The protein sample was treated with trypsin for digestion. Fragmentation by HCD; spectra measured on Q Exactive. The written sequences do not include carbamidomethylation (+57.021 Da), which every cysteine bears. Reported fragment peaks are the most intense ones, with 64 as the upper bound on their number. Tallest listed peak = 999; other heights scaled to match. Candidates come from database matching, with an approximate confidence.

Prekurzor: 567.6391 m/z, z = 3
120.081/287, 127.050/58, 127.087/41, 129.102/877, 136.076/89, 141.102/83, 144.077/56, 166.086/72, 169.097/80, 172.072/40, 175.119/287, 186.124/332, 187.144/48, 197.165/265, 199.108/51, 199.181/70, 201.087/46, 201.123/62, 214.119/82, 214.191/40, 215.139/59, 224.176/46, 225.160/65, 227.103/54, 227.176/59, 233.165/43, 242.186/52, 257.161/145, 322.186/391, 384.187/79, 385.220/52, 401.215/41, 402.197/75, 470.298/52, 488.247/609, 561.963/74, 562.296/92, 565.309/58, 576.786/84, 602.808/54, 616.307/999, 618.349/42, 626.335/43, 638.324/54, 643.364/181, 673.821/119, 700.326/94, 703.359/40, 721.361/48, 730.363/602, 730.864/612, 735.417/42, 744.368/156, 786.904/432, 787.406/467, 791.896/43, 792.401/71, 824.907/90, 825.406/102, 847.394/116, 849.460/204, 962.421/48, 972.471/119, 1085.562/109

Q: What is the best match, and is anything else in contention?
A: KILDIRDFPDSPER
Estimated probability: 0.99

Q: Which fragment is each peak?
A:
ion	m/z
y1	175.119
y3	401.215
y4	488.247
y6	700.326
y7	847.394
y8	962.421
y10(2+)	616.307
y11(2+)	673.821
y12(2+)	730.363
y13(2+)	786.904
b2	242.186
b4	470.298
y3-NH3	384.187
y12-H2O(2+)	721.361
b2-H2O	224.176
b2-NH3	225.160
a2	214.191
precursor-NH3(3+)	561.963
int PE-CO	199.108
int IL-CO	199.181
int PE	227.103
int IL	227.176
int DIR	385.220
imm F	120.081
precursor-NH3(3+) isotope	562.296
y12(2+) isotope	730.864
y13(2+) isotope	787.406

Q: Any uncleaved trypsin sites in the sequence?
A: Cleavage was missed after K1 and R6, for a total of 2.

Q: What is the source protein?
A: Homoserine dehydrogenase (Cthe_1376, A3DF79, Acetivibrio thermocellus), residues 39 to 52.

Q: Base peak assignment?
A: That peak, m/z 616.307, is y10(2+): the last 10 residues (IRDFPDSPER), charge 2+.